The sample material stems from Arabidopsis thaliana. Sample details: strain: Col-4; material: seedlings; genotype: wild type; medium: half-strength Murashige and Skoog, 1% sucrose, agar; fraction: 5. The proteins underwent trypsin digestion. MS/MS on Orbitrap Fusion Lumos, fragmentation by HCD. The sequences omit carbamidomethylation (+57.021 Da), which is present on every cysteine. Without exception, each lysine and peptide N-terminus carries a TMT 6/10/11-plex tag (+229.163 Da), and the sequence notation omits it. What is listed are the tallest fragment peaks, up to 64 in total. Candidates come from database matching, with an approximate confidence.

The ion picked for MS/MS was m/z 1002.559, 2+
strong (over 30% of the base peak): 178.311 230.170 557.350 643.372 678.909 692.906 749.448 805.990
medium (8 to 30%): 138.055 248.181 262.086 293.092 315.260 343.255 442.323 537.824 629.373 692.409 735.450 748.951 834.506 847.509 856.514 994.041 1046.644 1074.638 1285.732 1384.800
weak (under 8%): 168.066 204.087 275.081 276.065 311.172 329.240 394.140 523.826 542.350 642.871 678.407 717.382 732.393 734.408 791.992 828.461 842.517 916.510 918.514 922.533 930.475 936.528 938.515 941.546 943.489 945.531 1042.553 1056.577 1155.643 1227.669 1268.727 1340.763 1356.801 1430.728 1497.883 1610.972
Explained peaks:
whole tag 230.170
int TC 262.086
y2-H2O 275.081
y2-NH3 276.065
y2 293.092
int PNV 311.172
a1 315.260
b1 343.255
y3 394.140
b2 442.323
b3 557.350
b7++ 643.372
b8++ 692.906
b4 717.382
int VDCK 732.393
b9++ 749.448
b10++ 805.990
b11-H2O++ 847.509
b11++ 856.514
y8 930.475
b12++ 936.528
p-NH3++ 994.041
a5 1046.644
b5 1074.638
b7 1285.732
a8 1356.801
b8 1384.800
y10-NH3 1430.728
b9 1497.883
b10 1610.972
Sequence: IVDCKPNVILTCN
Confidence: almost certain
Elemental formula: C81[13C]8H152N20[15N]2O25S2; Monoisotopic mass: 2003.0949 Da; Bond coverage: 11 of 12; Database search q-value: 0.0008; Residues the ladder does not order: P6-N7